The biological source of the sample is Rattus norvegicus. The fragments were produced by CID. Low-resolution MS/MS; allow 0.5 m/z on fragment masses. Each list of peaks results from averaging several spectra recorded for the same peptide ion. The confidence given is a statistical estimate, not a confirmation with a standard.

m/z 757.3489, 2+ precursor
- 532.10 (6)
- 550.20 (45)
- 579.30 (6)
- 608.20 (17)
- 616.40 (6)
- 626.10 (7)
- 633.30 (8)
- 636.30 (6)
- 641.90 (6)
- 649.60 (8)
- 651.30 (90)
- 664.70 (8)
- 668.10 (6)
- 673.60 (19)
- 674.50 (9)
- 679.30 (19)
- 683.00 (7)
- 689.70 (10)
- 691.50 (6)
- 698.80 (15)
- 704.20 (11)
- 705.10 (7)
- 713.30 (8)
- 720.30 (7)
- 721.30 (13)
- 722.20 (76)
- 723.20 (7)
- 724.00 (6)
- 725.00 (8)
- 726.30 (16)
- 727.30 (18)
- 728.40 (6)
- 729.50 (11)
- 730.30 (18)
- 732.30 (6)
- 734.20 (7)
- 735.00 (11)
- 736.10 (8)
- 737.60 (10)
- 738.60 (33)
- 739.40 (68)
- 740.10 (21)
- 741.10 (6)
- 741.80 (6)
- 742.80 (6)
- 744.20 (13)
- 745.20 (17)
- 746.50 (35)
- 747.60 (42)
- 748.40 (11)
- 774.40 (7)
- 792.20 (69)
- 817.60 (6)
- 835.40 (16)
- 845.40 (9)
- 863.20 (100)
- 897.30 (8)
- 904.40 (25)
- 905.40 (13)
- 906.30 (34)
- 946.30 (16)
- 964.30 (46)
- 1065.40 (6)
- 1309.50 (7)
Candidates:
#1 IYSDEALATTDESV (almost certain)
Modifications: none
Elemental formula: C64H100N14O28
Calculated monoisotopic mass: 1512.6831 Da
Matched intensity: 49%
Backbone bonds with an ion: 7 of 13
Source protein: FAST kinase domain-containing protein 2, mitochondrial (Fastkd2, Q5M7V7)
Assigned peaks:
y(5)	550.20
y(6)	651.30
y(7)	722.20
y(8)	835.40
y(9)	906.30
b(5)	608.20
b(6)	679.30
b(7)	792.20
b(8)	863.20
b(9)	964.30
b(10)	1065.40
b(12)	1309.50
y(5)-H2O	532.10
y(7)-H2O	704.20
b(7)-H2O	774.40
b(8)-H2O	845.40
b(9)-H2O	946.30
y(7) iso1	723.20